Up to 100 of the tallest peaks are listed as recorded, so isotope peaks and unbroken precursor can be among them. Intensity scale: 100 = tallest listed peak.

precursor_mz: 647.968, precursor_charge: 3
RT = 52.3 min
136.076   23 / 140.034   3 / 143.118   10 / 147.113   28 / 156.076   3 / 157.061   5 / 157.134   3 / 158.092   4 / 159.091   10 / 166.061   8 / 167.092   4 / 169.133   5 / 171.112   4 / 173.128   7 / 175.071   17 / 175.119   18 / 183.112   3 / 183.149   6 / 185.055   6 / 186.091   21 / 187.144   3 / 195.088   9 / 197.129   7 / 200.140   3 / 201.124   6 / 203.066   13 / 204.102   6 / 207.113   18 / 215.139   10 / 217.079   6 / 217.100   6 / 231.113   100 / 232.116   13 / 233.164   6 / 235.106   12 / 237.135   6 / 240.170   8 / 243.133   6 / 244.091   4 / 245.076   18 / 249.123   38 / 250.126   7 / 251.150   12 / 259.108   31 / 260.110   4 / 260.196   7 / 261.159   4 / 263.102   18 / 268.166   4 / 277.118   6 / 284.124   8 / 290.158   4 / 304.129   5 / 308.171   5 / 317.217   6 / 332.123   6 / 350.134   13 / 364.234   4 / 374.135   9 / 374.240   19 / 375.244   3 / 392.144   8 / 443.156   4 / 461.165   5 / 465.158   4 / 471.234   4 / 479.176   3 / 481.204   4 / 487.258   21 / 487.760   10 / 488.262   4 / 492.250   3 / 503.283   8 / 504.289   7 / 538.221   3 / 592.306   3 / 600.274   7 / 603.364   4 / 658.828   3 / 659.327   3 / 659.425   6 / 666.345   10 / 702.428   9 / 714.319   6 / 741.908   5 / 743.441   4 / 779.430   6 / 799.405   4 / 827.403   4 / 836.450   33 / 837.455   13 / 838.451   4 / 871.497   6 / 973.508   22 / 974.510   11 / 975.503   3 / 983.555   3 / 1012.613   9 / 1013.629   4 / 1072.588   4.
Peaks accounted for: 147.113 y(1) +K, 260.196 y(2) +I, 317.217 y(3) +G, 374.240 y(4) +G, 503.283 y(5) +E, 666.345 y(6) +Y, 779.430 y(7) +L, 836.450 y(8) +G, 973.508 y(9) +H, 487.258 y(9) 2+, 658.828 y(12) 2+ +DEV, 277.118 b(2) +EF, 392.144 b(3) +D, 479.176 b(4) +S, 592.306 y(11)-H2O 2+, 259.108 b(2)-H2O, 374.135 b(3)-H2O, 461.165 b(4)-H2O, 249.123 a(2), 244.091 int(EGG), 308.171 int(HGL), 332.123 int(FDS-H2O), 350.134 int(FDS), 465.158 int(DSFD), 471.234 int(HGLY), 481.204 int(DEVH), 136.076 imm. Y, 250.126 a(2) isotope, 260.110 b(2)-H2O isotope, 375.244 y(4) isotope, 487.760 y(9) 2+ isotope, 488.262 y(9) 2+ 2nd isotope, 659.327 y(12) 2+ isotope, 837.455 y(8) isotope, 838.451 y(8) 2nd isotope, 974.510 y(9) isotope
Sequence: EFDSFDEVHGLYEGGIK
Assignment confidence: 99%
PTMs: none; Calculated monoisotopic mass: 1940.8792 Da; Explained intensity: 41%; Backbone bonds with an ion: 13 of 16; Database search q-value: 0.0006; Neutral mass: 1940.882 Da; Stretches of unproven order: E1-F2, D6-V8

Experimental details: Protease: trypsin. Precursor fragmentation: HCD.